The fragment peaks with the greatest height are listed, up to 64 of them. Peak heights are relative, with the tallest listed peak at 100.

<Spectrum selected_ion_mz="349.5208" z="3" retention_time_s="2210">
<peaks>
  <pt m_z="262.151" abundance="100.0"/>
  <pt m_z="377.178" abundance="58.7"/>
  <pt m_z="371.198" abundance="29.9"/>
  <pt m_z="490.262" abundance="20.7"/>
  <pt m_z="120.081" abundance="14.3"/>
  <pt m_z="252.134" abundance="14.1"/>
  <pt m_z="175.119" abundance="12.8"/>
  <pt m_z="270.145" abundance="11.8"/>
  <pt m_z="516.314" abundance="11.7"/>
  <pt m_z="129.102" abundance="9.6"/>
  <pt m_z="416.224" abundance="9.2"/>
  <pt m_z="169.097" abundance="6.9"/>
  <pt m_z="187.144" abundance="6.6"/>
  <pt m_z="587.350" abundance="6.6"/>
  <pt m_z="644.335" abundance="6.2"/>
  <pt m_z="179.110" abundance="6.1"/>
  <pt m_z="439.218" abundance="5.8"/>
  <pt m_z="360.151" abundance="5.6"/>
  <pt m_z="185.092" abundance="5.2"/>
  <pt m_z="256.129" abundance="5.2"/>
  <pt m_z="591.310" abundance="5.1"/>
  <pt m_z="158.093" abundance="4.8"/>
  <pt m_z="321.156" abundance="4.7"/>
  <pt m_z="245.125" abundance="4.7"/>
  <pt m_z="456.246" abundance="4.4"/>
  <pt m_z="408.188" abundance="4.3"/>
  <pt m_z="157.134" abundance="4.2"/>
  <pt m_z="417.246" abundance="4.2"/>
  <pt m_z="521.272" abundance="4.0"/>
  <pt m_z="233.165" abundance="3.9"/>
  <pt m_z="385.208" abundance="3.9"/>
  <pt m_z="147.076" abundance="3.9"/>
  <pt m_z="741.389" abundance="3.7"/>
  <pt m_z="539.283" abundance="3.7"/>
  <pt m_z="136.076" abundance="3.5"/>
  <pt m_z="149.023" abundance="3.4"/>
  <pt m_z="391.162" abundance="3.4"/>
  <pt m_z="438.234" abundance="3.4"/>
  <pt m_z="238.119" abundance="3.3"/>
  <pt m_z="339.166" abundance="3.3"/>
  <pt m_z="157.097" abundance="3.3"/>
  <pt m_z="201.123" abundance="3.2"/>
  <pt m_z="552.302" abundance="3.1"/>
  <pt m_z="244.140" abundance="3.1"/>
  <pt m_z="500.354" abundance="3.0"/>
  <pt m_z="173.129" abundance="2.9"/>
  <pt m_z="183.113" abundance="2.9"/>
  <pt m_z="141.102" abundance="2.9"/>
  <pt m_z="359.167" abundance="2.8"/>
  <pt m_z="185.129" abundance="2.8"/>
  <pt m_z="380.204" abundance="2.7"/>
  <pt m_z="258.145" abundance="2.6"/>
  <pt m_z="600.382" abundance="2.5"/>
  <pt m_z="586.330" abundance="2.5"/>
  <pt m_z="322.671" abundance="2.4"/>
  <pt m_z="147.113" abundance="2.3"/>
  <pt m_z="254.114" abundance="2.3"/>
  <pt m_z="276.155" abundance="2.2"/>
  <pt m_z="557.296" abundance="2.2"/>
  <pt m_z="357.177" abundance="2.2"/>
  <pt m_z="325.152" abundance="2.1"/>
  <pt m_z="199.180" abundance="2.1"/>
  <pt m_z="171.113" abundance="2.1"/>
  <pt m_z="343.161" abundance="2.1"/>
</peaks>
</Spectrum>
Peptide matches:
1) LSSPATLN(deam)SR (99%)
Elemental formula: C43H75N13O17
Monoisotopic mass: 1045.5404 Da
Precursor error: +0.2 ppm
Intensity explained: 68%
Backbone bonds with an ion: 8 of 9
Source protein: Trypsin (P00761)
Precursor neutral mass: 1045.541 Da
Fragment ions:
  141.102 int. PA-CO
  157.097 int. SP-CO
  158.093 y1-NH3
  169.097 int. PA
  173.129 a2
  175.119 y1
  183.113 b2-H2O
  185.092 int. SP
  201.123 b2
  238.119 int. SPA-H2O
  244.140 y2-H2O
  245.125 y2-NH3
  256.129 int. SPA
  262.151 y2
  270.145 b3-H2O
  322.671 y6-H2O^2+
  343.161 int. SSPA
  357.177 int. SPAT
  359.167 y3-H2O
  360.151 y3-NH3
  371.198 y7-H2O^2+
  377.178 y3
  380.204 y7^2+
  385.208 b4
  438.234 b5-H2O
  456.246 b5
  490.262 y4
  539.283 b6-H2O
  557.296 b6
  591.310 y5
  644.335 y6-H2O
  741.389 y7-H2O

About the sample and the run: Experimental condition: organism: Lactiplantibacillus plantarum; strain: PCM 2675; material: extracellular vesicles; medium: MRS agar. Peptides were generated by digestion with trypsin. The instrument was Q Exactive HF.